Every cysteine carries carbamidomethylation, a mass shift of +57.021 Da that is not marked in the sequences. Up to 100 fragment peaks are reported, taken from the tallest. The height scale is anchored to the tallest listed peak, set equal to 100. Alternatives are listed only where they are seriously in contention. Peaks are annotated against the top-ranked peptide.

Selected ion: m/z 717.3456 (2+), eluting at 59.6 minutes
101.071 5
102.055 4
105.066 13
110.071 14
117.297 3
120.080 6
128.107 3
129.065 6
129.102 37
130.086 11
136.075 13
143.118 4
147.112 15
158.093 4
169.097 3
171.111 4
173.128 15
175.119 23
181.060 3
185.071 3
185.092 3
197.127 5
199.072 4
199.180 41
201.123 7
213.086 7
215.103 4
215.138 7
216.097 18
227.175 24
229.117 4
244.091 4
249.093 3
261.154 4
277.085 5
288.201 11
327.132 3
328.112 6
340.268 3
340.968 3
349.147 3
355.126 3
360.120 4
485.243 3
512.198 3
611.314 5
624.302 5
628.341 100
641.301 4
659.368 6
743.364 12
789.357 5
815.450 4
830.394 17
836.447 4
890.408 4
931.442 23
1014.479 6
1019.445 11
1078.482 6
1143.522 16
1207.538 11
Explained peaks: y1 (175.119); y2 (288.201); y5 (628.341); y6 (743.364); y7 (830.394); y8 (931.442); y9 (1078.482); y10 (1207.538); b2 (227.175); y1-NH3 (158.093); y5-NH3 (611.314); y9-CH4SO (1014.479); y10-CH4SO (1143.522); b4-H2O (485.243); a2 (199.180); internal-DP-CO (185.092); internal-DP (213.086); internal-NE-CO (216.097); internal-NE (244.091); internal-EM(ox) (277.085); internal-DPN (327.132); imm E (102.055)
Proposed sequence: LLEM(ox)TSDPNEIR
Confidence in the match: fairly confident
Modified residues: oxidation on M4
Formula: C59H100N16O23S
Theoretical neutral mass: 1432.6868 Da
Precursor mass error: -7.1 ppm
Share of listed intensity explained: 57%
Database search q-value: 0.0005
Protein match: Aminopeptidase Ey,Puromycin-sensitive aminopeptidase-like protein,Aminopeptidase N (MEDL_624, A0A8S3PQB5)
Species: Mytilus edulis
Measured neutral mass: 1432.677 Da

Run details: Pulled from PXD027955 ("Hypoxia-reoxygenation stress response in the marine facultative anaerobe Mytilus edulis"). The biological source of the sample is Mytilus edulis. The study tests how isolated mitochondria of the blue mussel respond to acute hypoxia-reoxygenation stress (10 min anoxia then 15 min reoxygenation) compared with normoxic controls. Enriched mitochondrial phosphoproteins were analysed by label-free LC-MS/MS in five biological replicates per condition. The sample: material: digestive gland mitochondria; extract: phosphoprotein enrichment; treatment: normoxic control. Protease for the digest: trypsin. Analysis was carried out on Q Exactive.